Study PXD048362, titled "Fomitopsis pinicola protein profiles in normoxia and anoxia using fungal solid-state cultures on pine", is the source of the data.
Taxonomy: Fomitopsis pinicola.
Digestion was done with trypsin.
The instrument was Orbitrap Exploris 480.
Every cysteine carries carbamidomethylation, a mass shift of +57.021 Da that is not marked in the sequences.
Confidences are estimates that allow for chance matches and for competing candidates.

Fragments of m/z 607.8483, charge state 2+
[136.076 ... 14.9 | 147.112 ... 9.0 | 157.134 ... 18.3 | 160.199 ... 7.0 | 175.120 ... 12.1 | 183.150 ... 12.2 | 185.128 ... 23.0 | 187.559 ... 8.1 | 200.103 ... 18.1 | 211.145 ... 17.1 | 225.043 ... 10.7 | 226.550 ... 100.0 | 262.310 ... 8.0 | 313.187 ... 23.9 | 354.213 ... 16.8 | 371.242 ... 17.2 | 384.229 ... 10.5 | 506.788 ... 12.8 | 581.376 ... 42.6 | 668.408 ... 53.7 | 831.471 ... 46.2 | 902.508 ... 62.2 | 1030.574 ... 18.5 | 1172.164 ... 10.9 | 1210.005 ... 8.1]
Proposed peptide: LAQAYSPIPVR - near certain, 99%
PTMs: none
Chemical formula: C56H91N15O15
Error: +0.1 ppm
Bonds covered: 7 of 10
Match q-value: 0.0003
Neutral mass: 1213.682 Da
Order not fixed by the main ion series: L1-A2, P7-I8, P9-V10
Peak labels: y8 = 902.508; y6 = 668.408; y7 = 831.471; y5 = 581.376; b3 = 313.187; b2 = 185.128; y9 = 1030.574; a2 = 157.134; internal AQ = 200.103; y3 = 371.242; internal PI = 211.145; y3-NH3 = 354.213; Y immonium = 136.076; internal PI-CO = 183.150; y1 = 175.120